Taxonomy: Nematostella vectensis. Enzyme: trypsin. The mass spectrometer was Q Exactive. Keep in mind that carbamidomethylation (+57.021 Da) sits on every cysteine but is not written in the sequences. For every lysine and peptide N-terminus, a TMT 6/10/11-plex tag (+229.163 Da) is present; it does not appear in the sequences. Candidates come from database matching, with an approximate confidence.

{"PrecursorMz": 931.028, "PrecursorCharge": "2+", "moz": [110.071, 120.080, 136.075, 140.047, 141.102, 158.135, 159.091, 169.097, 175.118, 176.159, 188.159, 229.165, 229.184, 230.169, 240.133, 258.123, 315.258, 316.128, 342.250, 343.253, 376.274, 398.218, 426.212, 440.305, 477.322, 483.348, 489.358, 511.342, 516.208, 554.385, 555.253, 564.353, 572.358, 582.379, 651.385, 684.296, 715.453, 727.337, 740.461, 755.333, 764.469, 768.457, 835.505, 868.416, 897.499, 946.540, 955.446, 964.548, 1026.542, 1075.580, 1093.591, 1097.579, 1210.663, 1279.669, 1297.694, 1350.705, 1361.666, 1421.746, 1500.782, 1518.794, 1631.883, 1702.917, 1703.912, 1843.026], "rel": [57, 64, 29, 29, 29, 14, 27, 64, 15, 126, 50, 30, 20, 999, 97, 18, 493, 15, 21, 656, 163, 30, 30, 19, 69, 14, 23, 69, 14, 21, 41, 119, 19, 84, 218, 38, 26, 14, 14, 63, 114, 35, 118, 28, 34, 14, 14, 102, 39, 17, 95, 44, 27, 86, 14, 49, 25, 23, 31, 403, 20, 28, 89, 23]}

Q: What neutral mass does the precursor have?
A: 1860.041 Da [(m/z − 1.00728) × 2].

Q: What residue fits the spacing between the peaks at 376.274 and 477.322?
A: The residue mass of threonine (T) is 101.048, which matches the gap of 101.048.

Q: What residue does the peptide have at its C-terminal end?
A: Lysine, i.e. K.

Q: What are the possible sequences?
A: IPAAWEEALSSTK
Certainty: 0.99
Close rivals: nothing close

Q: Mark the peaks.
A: 141.102 [int. PA-28], 159.091 [Imm-W], 169.097 [int. PA], 230.169 [intact tag], 240.133 [int. PAA], 258.123 [int. AW], 315.258 [a1], 316.128 [int. WE], 343.253 [b1], 376.274 [y1], 426.212 [int. PAAW], 440.305 [b2], 477.322 [y2], 483.348 [a3], 511.342 [b3], 516.208 [int. AWEE], 554.385 [a4], 555.253 [int. PAAWE], 564.353 [y3], 582.379 [b4], 651.385 [y4], 684.296 [int. PAAWEE], 740.461 [a5], 764.469 [y5], 768.457 [b5], 835.505 [y6], 897.499 [b6], 946.540 [y7-18], 964.548 [y7], 1026.542 [b7], 1075.580 [y8-18], 1093.591 [y8], 1097.579 [b8], 1210.663 [b9], 1279.669 [y9], 1297.694 [b10], 1350.705 [y10], 1421.746 [y11], 1500.782 [y12-18], 1518.794 [y12]

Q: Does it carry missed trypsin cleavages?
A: None.